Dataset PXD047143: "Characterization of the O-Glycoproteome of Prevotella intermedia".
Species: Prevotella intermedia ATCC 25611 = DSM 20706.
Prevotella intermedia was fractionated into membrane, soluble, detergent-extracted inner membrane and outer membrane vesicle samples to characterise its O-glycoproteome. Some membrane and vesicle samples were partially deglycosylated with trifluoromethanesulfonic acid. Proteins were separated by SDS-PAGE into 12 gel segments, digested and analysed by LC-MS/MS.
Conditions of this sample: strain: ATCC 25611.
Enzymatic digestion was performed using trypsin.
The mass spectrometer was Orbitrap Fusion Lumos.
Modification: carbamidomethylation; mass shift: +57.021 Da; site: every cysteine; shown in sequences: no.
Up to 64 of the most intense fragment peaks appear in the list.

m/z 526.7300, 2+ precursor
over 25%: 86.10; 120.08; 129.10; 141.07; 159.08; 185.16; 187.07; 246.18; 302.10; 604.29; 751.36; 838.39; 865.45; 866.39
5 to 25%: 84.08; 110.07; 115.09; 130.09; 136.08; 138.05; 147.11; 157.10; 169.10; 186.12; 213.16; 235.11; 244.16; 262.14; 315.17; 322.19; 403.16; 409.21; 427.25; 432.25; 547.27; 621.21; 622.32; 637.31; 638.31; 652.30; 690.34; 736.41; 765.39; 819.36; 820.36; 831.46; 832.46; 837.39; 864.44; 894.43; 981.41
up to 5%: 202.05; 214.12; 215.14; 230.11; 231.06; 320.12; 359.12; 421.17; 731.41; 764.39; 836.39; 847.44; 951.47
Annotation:
147.11  y1+ +K
246.18  y2+ +V
432.25  y4+ +GE
547.27  y5+ +D
604.29  y6+ +G
751.36  y7+ +F
866.39  y8+ +D
981.41  y9+ +D
187.07  b2+ +AD
302.10  b3+ +D
621.21  b6+ +FGD
129.10  y1-H2O+
130.09  y1-NH3+
159.08  a2+
320.12  internal-DFG
359.12  internal-GDGE
84.08  immonium K-NH3
120.08  immonium F
Top hit: ADDFGDGEVK [high]
Modifications: none | Molecular formula: C44H65N11O19 | Intensity explained: 48% | Precursor neutral mass: 1051.445 Da | Order not shown by the fragments: G7-E8
Looks chimeric with: GKEINVFDK/2 at m/z 525.28, with b2+ 186.12, y2+ 262.14, b3+ 315.17, y3+ 409.21, y5+ 622.32, y7+ 864.44